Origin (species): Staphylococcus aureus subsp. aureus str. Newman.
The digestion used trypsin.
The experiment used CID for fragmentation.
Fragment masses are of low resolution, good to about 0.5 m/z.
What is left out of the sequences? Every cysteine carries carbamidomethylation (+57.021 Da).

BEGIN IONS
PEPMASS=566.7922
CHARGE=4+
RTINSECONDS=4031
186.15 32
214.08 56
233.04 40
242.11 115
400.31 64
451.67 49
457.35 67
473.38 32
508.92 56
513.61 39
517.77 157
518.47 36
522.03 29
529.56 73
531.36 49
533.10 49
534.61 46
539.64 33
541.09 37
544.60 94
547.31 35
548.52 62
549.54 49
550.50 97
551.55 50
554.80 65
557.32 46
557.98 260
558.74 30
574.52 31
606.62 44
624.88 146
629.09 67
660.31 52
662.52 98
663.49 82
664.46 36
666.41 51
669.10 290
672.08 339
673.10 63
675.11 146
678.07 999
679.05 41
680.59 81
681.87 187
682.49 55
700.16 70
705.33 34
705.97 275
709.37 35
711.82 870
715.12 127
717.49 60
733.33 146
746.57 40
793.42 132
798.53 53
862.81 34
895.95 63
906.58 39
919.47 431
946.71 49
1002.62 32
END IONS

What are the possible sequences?
MTFK(+8)QEENTIEVVR(+10)PSDSK(+8)
Reliability: 99%

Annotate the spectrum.
mz,ion
233.04,b2
242.11,y2
517.77,y9 2+
550.50,b9-H2O 2+
574.52,y10 2+
624.88,y11 2+
675.11,b17 3+
678.07,y17 3+
680.59,b11 2+
681.87,y12 2+
711.82,y18 3+
746.57,y13 2+